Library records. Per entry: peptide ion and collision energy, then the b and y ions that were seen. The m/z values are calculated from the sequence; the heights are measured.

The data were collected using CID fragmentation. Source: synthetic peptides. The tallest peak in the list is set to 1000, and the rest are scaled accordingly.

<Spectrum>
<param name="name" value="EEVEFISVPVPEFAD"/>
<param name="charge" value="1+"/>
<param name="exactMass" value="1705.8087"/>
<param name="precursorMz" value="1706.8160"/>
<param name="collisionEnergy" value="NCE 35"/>
<Mz>578.246 634.272 677.314 747.356 774.367 834.388 873.435 933.456 960.467 1073.551 1129.578 1220.620 1349.662 1355.673 1502.741 1573.778</Mz>
<intensity>226 10 3 27 1000 4 64 96 74 28 35 30 5 6 12 37</intensity>
<label>"y5" "b5" "y6" "b6" "y7" "b7" "y8" "b8" "y9" "y10" "b10" "y11" "y12" "b12" "b13" "b14"</label>
</Spectrum>

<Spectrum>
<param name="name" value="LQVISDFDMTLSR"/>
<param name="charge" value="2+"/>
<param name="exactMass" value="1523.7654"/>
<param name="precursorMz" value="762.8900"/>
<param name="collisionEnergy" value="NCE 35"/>
<Mz>242.150 262.151 341.218 375.235 435.213 454.302 476.283 536.242 541.334 592.784 607.323 642.319 656.361 706.348 722.350 803.430 869.419 918.457 984.445 1049.497 1071.478 1150.545 1184.562 1263.629 1283.630 1350.661 1411.689</Mz>
<intensity>229 47 318 62 3 161 146 8 39 13 157 87 142 64 365 113 309 95 298 84 1000 63 657 72 698 28 2</intensity>
<label>"b2" "y2" "b3" "y3" "y7(2+)" "b4" "y4" "y9(2+)" "b5" "y10(2+)" "y5" "y11(2+)" "b6" "y12(2+)" "y6" "b7" "y7" "b8" "y8" "b9" "y9" "b10" "y10" "b11" "y11" "b12" "y12"</label>
</Spectrum>

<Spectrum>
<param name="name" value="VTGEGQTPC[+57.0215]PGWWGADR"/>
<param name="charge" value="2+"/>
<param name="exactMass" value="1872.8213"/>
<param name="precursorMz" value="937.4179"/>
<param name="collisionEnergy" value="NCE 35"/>
<Mz>290.146 361.183 387.187 418.204 444.209 572.267 604.284 651.788 673.315 744.328 770.368 790.363 837.360 847.385 887.884 930.399 944.437 1027.451 1084.473 1104.468 1201.521 1270.552 1302.568 1430.627 1456.631 1487.648 1513.653 1584.690 1673.713 1699.717</Mz>
<intensity>14 11 19 171 16 63 359 8 161 33 18 53 235 18 43 22 294 12 20 49 1000 153 245 16 87 68 9 17 4 35</intensity>
<label>"y2" "y3" "b4" "y4" "b5" "b6" "y5" "y11(2+)" "b7" "y13(2+)" "b8" "y6" "y15(2+)" "y7" "y16(2+)" "b9" "y8" "b10" "b11" "y9" "y10" "b12" "y11" "y12" "b13" "y13" "b14" "b15" "y15" "b16"</label>
</Spectrum>

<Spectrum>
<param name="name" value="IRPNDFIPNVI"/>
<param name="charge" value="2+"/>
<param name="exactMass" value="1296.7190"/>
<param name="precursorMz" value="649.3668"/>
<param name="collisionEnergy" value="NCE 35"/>
<Mz>231.170 270.192 298.661 345.213 367.245 372.195 428.737 442.266 481.288 555.350 583.819 596.315 702.419 743.383 817.445 856.468 953.520 1028.541 1067.563 1166.632 1184.642</Mz>
<intensity>9 29 1 3 1 1 3 673 3 33 21 27 10 50 2 1000 6 89 57 14 1</intensity>
<label>"y2" "b2" "b5(2+)" "y3" "b3" "b6(2+)" "b7(2+)" "y4" "b4" "y5" "b10(2+)" "b5" "y6" "b6" "y7" "b7" "b8" "y9" "b9" "b10" "y10"</label>
</Spectrum>

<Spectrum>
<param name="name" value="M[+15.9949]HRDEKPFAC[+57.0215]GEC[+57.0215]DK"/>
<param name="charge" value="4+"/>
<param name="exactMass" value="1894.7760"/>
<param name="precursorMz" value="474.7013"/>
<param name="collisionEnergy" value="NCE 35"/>
<Mz>143.054 147.113 147.739 186.081 211.589 221.105 229.096 262.140 271.794 276.110 278.618 285.102 304.621 343.140 353.168 376.847 384.636 407.187 420.155 422.170 430.190 441.203 447.525 449.197 455.714 485.867 492.212 493.689 537.901 542.215 545.555 551.213 556.230 564.766 583.587 583.897 606.263 608.234 644.782 670.784 673.292 685.272 737.814 768.265 806.348 813.367 817.829 839.302 875.343 910.420 986.371 1083.423 1128.526</Mz>
<intensity>7 50 4 19 20 81 14 60 28 47 62 49 44 46 60 202 372 72 59 361 501 176 298 71 734 20 138 72 532 137 90 193 122 267 638 638 134 1000 153 57 80 29 169 251 4 12 42 51 3 5 12 19 2</intensity>
<label>"b2(2+)" "y1" "b3(3+)" "b4(3+)" "y3(2+)" "b3(2+)" "b5(3+)" "y2" "b6(3+)" "y4(2+)" "b4(2+)" "b2" "y5(2+)" "b5(2+)" "b8(3+)" "b9(3+)" "y6(2+)" "b6(2+)" "y7(2+)" "y3" "b10(3+)" "b3" "y11(3+)" "b11(3+)" "b7(2+)" "y12(3+)" "b12(3+)" "y8(2+)" "y13(3+)" "y9(2+)" "b13(3+)" "y4" "b4" "b9(2+)" "y14(3+)" "b14(3+)" "y10(2+)" "y5" "b10(2+)" "y11(2+)" "b11(2+)" "b5" "b12(2+)" "y6" "y13(2+)" "b6" "b13(2+)" "y7" "b14(2+)" "b7" "y8" "y9" "b9"</label>
</Spectrum>

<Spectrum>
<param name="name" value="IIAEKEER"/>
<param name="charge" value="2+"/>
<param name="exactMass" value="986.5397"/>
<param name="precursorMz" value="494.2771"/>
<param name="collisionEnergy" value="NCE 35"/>
<Mz>175.119 227.175 298.213 304.162 342.700 345.674 381.193 427.255 433.204 437.735 555.350 561.299 684.393 690.342 761.379 813.435</Mz>
<intensity>320 220 14 364 45 36 437 30 102 252 34 190 260 163 1000 241</intensity>
<label>"y1" "b2" "b3" "y2" "b6(2+)" "y5(2+)" "y6(2+)" "b4" "y3" "y7(2+)" "b5" "y4" "b6" "y5" "y6" "b7"</label>
</Spectrum>

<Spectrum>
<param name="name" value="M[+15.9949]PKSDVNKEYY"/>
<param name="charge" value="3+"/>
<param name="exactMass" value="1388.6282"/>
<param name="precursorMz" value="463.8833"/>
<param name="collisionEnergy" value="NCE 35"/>
<Mz>182.081 187.099 230.615 245.095 288.128 337.663 345.145 358.666 373.190 394.684 458.731 474.187 509.230 523.253 573.277 575.249 602.282 604.784 621.804 674.318 716.325 788.361 815.393 916.456 930.420 1017.452 1045.498</Mz>
<intensity>171 2 1 6 48 107 33 36 11 73 1 6 8 80 97 75 72 1000 153 43 219 14 9 2 1 1 1</intensity>
<label>"y1" "b3(2+)" "b4(2+)" "b2" "b5(2+)" "b6(2+)" "y2" "y5(2+)" "b3" "b7(2+)" "b8(2+)" "y3" "y8(2+)" "b9(2+)" "y9(2+)" "b5" "y4" "b10(2+)" "y10(2+)" "b6" "y5" "b7" "y6" "b8" "y7" "y8" "b9"</label>
</Spectrum>

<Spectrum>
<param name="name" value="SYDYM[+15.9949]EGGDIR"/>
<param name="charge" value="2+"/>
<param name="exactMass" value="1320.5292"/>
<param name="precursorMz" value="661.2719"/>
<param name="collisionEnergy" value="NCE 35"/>
<Mz>251.103 259.140 288.203 366.130 397.179 403.230 460.251 478.711 517.273 529.193 536.224 617.756 646.315 676.228 793.351 805.271 862.292 919.314 956.414 1034.341 1071.441 1147.425 1234.505</Mz>
<intensity>220 2 473 345 45 69 128 104 486 139 341 99 553 121 577 180 62 49 472 339 1000 101 1</intensity>
<label>"b2" "y5(2+)" "y2" "b3" "y7(2+)" "y3" "y4" "y8(2+)" "y5" "b4" "y9(2+)" "y10(2+)" "y6" "b5" "y7" "b6" "b7" "b8" "y8" "b9" "y9" "b10" "y10"</label>
</Spectrum>

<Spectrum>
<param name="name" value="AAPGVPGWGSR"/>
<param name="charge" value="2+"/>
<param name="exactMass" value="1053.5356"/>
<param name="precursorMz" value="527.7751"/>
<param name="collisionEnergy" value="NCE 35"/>
<Mz>175.119 240.134 262.151 297.156 319.172 330.167 379.701 396.224 408.212 456.738 492.257 493.277 505.252 550.298 562.273 659.326 736.378 758.394 793.399 815.416 880.431 912.469</Mz>
<intensity>10 1 1 5 4 1 1 144 1 1000 9 2 5 1 3 193 5 5 1 7 1 13</intensity>
<label>"y1" "b3" "y2" "b4" "y3" "y6(2+)" "y7(2+)" "b5" "y8(2+)" "y9(2+)" "y10(2+)" "b6" "y4" "b7" "y5" "y6" "b8" "y7" "b9" "y8" "b10" "y9"</label>
</Spectrum>

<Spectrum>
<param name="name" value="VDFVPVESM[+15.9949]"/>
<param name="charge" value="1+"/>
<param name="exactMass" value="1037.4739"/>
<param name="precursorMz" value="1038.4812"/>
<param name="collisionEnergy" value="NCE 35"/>
<Mz>362.171 382.128 461.239 481.196 558.292 578.249 657.361 677.317 786.403 824.386 873.435 939.413</Mz>
<intensity>13 14 17 5 23 1000 60 50 137 38 69 2</intensity>
<label>"b3" "y3" "b4" "y4" "b5" "y5" "b6" "y6" "b7" "y7" "b8" "y8"</label>
</Spectrum>